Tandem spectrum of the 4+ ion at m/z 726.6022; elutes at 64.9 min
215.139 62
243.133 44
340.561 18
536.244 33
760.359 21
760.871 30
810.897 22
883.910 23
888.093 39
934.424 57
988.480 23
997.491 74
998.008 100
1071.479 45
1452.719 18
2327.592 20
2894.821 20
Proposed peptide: LETTEAQHPIYTPLTHHGEMTGHFR (probable)
Elemental formula: C128H191N37O39S
Precursor mass error: -0.8 ppm
Matched intensity: 62%
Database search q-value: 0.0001
From protein: Phosphatidylinositol 3,4,5-trisphosphate 5-phosphatase 1 (Inpp5d, Q9ES52)
Position in protein: 827-851
Annotated peaks:
y8 934.424
y9 1071.479
y9²⁺ 536.244
y13²⁺ 760.359
y14²⁺ 810.897
y17²⁺ 997.491
b2 243.133
y15-NH3²⁺ 883.910
y17-H2O²⁺ 988.480
a2 215.139

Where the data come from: organism=Mus musculus. The digestion used trypsin. Instrument: Orbitrap Exploris 480 (fragmentation by HCD).